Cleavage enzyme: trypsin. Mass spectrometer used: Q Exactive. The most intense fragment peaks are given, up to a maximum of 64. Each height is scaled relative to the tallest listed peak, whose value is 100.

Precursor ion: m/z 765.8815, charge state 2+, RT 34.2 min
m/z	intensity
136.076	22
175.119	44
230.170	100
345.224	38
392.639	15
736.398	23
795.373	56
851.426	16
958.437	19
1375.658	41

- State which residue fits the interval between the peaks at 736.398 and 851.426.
  Measured gap 115.028 versus residue mass 115.027: a match to aspartate (D).

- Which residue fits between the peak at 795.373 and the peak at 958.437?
  A gap of 163.064 fits tyrosine (Y), residue mass 163.063.

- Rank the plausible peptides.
  [TMT6plex]-ATYDDYVEGLR
Probability correct: 99%
Close rivals: none in contention

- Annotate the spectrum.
  175.119 is y1 +R | 345.224 is y3 +GL | 736.398 is y6 +YVE | 851.426 is y7 +D | 795.373 is b5 | 958.437 is b6 +Y | 136.076 is imm Y | 230.170 is tag ion

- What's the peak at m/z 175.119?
  The peak at m/z 175.119 is assigned to y1, which represents the last residue (R), charge 1+.